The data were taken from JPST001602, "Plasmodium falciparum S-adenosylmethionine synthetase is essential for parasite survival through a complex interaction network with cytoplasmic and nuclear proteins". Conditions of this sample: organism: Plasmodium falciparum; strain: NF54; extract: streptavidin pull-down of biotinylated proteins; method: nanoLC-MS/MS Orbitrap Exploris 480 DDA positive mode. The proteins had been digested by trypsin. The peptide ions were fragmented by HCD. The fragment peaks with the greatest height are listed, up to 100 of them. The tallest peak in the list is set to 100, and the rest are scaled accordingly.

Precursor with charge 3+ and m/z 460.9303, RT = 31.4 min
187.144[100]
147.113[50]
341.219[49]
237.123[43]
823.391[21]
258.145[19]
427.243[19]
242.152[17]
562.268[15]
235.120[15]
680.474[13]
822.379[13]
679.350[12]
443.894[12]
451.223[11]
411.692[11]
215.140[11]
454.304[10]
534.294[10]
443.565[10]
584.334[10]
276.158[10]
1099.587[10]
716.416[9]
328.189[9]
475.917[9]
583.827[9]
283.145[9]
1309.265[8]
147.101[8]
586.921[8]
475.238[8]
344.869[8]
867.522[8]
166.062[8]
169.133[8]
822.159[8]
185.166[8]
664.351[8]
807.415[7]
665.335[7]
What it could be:
- TLVDVHLDVIEK, high
Modified residues: none
Chemical formula: C62H105N15O20
Monoisotopic mass: 1379.7660 Da
Precursor error: +2.2 ppm
Bond coverage: 6 of 11
Measured neutral mass: 1379.769 Da
Order not fixed by the main ion series: T1-L2, D4-V5, L7-I10
Annotation: y1 at 147.113, y2 at 276.158, y6 at 716.416, y7 2+ at 427.243, y9 2+ at 534.294, y10 2+ at 583.827, b2 at 215.140, y2-H2O at 258.145, a2 at 187.144, int(LVD) at 328.189, y10 2+ isotope at 584.334